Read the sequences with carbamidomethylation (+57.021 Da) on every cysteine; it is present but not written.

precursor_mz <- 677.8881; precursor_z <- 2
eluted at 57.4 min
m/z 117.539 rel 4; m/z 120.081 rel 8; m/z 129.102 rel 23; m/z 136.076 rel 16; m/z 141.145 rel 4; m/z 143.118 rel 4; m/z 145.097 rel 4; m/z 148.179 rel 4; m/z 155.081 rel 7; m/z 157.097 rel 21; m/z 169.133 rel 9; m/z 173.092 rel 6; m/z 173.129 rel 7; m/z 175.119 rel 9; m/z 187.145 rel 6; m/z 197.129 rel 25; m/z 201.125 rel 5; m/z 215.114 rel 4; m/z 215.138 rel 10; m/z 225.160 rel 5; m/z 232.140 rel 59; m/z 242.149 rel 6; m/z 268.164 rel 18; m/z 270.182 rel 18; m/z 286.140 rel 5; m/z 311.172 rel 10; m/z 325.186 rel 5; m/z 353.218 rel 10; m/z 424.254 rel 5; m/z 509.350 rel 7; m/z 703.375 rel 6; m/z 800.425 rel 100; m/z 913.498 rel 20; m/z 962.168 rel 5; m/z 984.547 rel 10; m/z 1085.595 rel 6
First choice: GVLTALPVSVADGR - 0.99
Modifications: none; Elemental formula: C59H103N17O19; Monoisotopic mass: 1353.7616 Da; Explained intensity: 73%; Cleavages seen: 7 of 13; Protein's organism: Homo sapiens; Observed mass: 1353.762 Da; Specificity: one end was not made by the enzyme; Residues the ladder does not order: G1-V2, A5-L6, V8-D12
Fragment annotation: 129.102 (a2), 145.097 (internal TA-CO), 155.081 (internal TA-H2O), 157.097 (b2), 169.133 (internal PV-CO), 173.092 (internal TA), 175.119 (y1), 187.145 (internal LT-CO), 197.129 (internal PV), 215.114 (y2-NH3), 215.138 (internal LT), 232.140 (y2), 270.182 (b3), 286.140 (internal VAD), 353.218 (b4-H2O), 424.254 (b5-H2O), 703.375 (y7), 800.425 (y8), 984.547 (y10), 1085.595 (y11)

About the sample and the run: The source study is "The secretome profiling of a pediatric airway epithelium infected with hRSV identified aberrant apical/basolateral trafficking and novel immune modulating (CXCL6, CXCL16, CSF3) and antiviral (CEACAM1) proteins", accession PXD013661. The sample comes from Homo sapiens. Sample conditions: material: well-differentiated pediatric bronchial epithelial cell culture secretome; time: 96 hours post-infection. The proteins had been digested by trypsin. Spectra were recorded on Q Exactive using HCD fragmentation.